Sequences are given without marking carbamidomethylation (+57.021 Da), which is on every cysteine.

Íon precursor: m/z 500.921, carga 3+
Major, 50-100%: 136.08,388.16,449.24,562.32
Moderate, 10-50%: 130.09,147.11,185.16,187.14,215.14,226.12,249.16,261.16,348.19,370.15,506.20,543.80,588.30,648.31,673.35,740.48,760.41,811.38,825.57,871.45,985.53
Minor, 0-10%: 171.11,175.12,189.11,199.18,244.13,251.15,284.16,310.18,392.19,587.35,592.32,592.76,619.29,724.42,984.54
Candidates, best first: {"SYHIFYQITSNK": "99%"}
Chemical formula: C70H101N17O20
Theoretical neutral mass: 1499.7409 Da
Bond coverage: 8 of 11
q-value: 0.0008
Neutral mass: 1499.741 Da
Fragment ions: y1 at 147.11, y2 at 261.16, y3 at 348.19, y4 at 449.24, y5 at 562.32, b3 at 388.16, b5 at 648.31, b6 at 811.38, y1-NH3 at 130.09, y2-NH3 at 244.13, y6-NH3 at 673.35, b3-H2O at 370.15, internal-IT-CO at 187.14, internal-IT at 215.14, internal-HI at 251.15, imm. Y at 136.08

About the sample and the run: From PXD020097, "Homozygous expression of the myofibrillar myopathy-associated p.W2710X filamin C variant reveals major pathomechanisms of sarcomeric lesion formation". Organism of origin: Mus musculus. Sample details: material: soleus muscle fiber sarcoplasm, laser-microdissected; extract: tryptic digest. Proteins were digested with trypsin. MS instrument: Q Exactive.